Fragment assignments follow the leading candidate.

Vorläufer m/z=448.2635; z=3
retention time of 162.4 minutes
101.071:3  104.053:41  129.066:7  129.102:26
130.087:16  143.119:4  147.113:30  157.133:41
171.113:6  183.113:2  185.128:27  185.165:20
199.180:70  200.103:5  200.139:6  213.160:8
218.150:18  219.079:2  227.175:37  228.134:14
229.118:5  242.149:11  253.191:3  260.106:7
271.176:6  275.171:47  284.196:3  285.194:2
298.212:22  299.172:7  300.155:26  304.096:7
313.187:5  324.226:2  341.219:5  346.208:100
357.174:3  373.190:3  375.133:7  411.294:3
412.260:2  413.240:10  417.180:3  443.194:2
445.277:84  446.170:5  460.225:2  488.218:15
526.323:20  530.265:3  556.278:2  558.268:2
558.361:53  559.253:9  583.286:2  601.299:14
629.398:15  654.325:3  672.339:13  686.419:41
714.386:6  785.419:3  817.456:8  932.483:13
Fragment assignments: y1 +K = 147.113; y2 +A = 218.150; y3 +G = 275.171; y4 +A = 346.208; y5 +V = 445.277; y6 +L = 558.361; y7 +A = 629.398; y8 +G = 686.419; y9 +M = 817.456; y10 +D = 932.483; b2 +LI = 227.175; b3 +A = 298.212; b4 +L = 411.294; b5 +D = 526.323; b7 +MG = 714.386; b8 +A = 785.419; y1-H2O = 129.102; y1-NH3 = 130.087; y2-H2O = 200.139; a2 = 199.180; internal GA-CO = 101.071; internal GA = 129.066; internal VA-CO = 143.119; internal IA-CO = 157.133; internal VA = 171.113; internal IA = 185.128; internal LV-CO = 185.165; internal AGA = 200.103; internal LV = 213.160; internal VAG = 228.134; internal LD = 229.118; internal GAL = 242.149; internal MGA = 260.106; internal ALV = 284.196; internal VAGA = 299.172; internal ALD = 300.155; internal DMG = 304.096; internal GALV = 341.219; internal MGAL = 373.190; internal DMGA = 375.133; internal IALD = 413.240; internal LDMG = 417.180; immonium M = 104.053
Rank 1: LIALDMGALVAGAK (confidence 99%)
Elemental formula: C60H107N15O17S
Precursor error: -0.3 ppm
Explained intensity: 90%
Precursor neutral mass: 1341.769 Da

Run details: enzyme=trypsin. What were the spectra measured on? Q Exactive.